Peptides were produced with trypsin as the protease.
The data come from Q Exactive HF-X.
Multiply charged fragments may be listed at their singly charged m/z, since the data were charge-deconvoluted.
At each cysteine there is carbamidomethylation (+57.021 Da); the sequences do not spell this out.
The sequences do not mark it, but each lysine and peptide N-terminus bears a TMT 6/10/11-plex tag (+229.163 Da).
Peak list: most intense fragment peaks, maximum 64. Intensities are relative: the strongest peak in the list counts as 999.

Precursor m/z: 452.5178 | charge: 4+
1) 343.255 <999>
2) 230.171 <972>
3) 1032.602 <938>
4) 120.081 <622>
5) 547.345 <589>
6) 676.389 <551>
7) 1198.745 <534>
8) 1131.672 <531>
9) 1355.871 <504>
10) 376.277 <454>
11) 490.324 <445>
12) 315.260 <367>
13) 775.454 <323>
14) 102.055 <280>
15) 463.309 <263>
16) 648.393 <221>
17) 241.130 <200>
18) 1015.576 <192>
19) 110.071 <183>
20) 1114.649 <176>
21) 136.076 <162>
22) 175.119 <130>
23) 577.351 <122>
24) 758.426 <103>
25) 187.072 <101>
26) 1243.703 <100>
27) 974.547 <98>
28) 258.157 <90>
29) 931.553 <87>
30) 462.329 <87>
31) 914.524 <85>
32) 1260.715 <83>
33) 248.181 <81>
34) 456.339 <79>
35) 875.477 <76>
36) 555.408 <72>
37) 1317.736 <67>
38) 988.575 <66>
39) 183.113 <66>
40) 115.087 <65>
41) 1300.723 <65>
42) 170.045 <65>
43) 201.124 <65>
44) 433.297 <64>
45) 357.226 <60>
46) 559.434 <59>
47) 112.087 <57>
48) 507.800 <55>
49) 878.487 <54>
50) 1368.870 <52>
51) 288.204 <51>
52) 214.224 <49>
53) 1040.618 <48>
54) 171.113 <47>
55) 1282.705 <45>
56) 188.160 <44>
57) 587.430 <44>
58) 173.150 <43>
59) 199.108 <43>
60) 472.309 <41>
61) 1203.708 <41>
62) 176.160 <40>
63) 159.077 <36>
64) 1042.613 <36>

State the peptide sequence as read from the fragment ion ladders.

Precursor neutral mass is 1806.042 Da (m/z 452.5178, charge state 4+).

y ions, from the C-terminus, starting at water plus a proton (19.018):
y1 376.277: +357.259 = K(+229.16)
y2 463.309: +87.032 = S
y3 577.351: +114.042 = N
y? 931.553: +354.202 = a gap (residues unknown)
y? 1131.672: +200.119 = maybe L/I + S, or T + V; order not shown
y? 1260.715: +129.043 = E
y? 1317.736: +57.021 = G
Delta (MH+ - last y): 489.31 = maybe F + L/I, after taking off the terminal +229.16; order not shown

b ions read from the N-terminal end; the starting point is a proton (1.007):
b1 343.255: +342.248 = L/I with the terminal +229.16
b2 490.324: +147.069 = F
b3 547.345: +57.021 = G
b4 676.389: +129.044 = E
b5 775.454: +99.065 = V
b7 1032.602: +257.148 = maybe R + T; order not shown

Between the cleavages of b 775.454 and y 931.553, by the precursor mass: 101.05 = T
Between the cleavages of b 1032.602 and y 931.553, by the precursor mass: 156.10 = R
Between the cleavages of b 1032.602 and y 577.351, by the precursor mass: 198.10 = maybe P + T; order not shown

Partial sequence: LFGEVTR{198.10}NSK. L is written for L/I.

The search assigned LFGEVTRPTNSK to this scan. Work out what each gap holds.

PT accounts for the 198.10 gap (calc. 198.100).
The peptide's calculated mass is 1806.041 Da.

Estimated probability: 99%
Ion assignments: imm E at 102.055, imm R-NH3 at 112.087, imm F at 120.081, internal GE-CO at 159.077, internal PT-CO at 171.113, internal VT-H2O at 183.113, internal GE at 187.072, internal PT at 199.108, internal VT at 201.124, intact tag at 230.171, internal TR at 258.157, a1 at 315.260, b1 at 343.255, internal VTR at 357.226, y1 at 376.277, a2 at 462.329, y2 at 463.309, b2-H2O at 472.309, b2 at 490.324, b7-H2O^2 at 507.800, b3 at 547.345, y3 at 577.351, a4 at 648.393, b4 at 676.389, y5-NH3 at 758.426, b5 at 775.454, y6-NH3 at 914.524, y6 at 931.553, b7-NH3 at 1015.576, b7 at 1032.602, y8-NH3 at 1114.649, y8 at 1131.672, y9 at 1260.715, y10 at 1317.736